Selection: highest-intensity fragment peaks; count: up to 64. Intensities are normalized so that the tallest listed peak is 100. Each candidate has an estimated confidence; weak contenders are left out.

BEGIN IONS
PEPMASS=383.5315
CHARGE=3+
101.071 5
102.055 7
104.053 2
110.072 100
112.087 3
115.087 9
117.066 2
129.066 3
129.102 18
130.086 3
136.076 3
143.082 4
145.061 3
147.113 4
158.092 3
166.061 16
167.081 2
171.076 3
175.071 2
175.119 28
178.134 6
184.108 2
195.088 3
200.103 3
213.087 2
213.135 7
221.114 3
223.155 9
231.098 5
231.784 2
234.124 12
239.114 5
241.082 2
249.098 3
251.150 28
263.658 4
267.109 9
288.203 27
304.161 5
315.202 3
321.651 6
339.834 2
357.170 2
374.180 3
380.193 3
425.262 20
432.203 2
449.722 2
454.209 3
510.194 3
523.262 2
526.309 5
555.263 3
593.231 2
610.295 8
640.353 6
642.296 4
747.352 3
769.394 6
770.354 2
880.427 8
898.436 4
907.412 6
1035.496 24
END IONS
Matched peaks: [(175.119, "y1 +R"), (288.203, "y2 +L"), (425.262, "y3 +H"), (213.135, "y3(2+)"), (526.309, "y4 +T"), (263.658, "y4(2+)"), (640.353, "y5 +N"), (769.394, "y6 +E"), (898.436, "y7 +E"), (449.722, "y7(2+)"), (1035.496, "y8 +H"), (251.150, "b2 +LH"), (380.193, "b3 +E"), (158.092, "y1-17"), (880.427, "y7-18"), (223.155, "a2"), (239.114, "int. TH"), (249.098, "int. HE-18"), (267.109, "int. HE"), (510.194, "int. HEEN"), (102.055, "immonium E"), (110.072, "immonium H"), (112.087, "immonium R-17")]
Match: LHEENTHLR
Certainty: firm, 99%
Modified residues: none | Precursor error: -0.7 ppm | Bonds covered: 8 of 8 | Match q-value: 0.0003 | Taxon: Mus musculus | Observed mass: 1147.573 Da

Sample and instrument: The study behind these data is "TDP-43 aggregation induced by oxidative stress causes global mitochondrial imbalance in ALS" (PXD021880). The sample analysed here came from Mus musculus. Cleavage enzyme: trypsin. Source instrument: Q Exactive HF. These are deconvoluted peaks, so an ion of higher charge, the precursor included, can appear at its 1+ m/z.